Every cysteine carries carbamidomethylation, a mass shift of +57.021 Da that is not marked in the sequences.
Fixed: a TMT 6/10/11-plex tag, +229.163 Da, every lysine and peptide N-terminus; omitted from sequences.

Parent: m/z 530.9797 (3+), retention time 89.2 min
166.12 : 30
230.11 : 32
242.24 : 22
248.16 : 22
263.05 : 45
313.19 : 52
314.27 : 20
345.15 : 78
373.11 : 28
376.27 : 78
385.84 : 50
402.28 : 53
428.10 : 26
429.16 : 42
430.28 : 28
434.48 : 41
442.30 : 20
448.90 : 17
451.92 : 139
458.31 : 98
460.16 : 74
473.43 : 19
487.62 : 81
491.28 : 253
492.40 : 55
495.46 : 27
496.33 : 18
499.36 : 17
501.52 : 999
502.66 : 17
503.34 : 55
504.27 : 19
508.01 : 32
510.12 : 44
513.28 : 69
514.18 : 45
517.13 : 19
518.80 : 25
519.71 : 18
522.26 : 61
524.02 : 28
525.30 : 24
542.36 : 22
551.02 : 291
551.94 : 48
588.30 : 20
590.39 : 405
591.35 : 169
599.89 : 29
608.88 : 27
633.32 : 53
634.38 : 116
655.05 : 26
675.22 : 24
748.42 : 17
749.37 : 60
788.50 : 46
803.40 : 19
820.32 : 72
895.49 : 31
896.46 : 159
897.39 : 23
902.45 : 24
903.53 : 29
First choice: FNPSLNVVDK
Probability correct: 0.99
Modifications: only the fixed ones
Calculated mass: 1589.9183 Da
Matched intensity: 54%
Bonds covered: 5 of 9
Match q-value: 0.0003
From protein: Palmitoyltransferase ZDHHC13 (ZDHHC13, Q8IUH4)
Location: 205-214
Neutral mass: 1589.917 Da
Assignments:
ion	m/z
y1	376.27
y3	590.39
y5++	402.28
b3	588.30
b5	788.50
b6	902.45
b6++	451.92
b7++	501.52
y2 or b2	491.28
y8++ or b8++	551.02
y3 M+1	591.35

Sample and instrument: This sample is of Homo sapiens origin. Recorded for this sample: fraction: 17. Protease used: trypsin. Precursors were fragmented using CID; instrument: Orbitrap Fusion Lumos. MS2 resolution: low (0.5 m/z tolerance).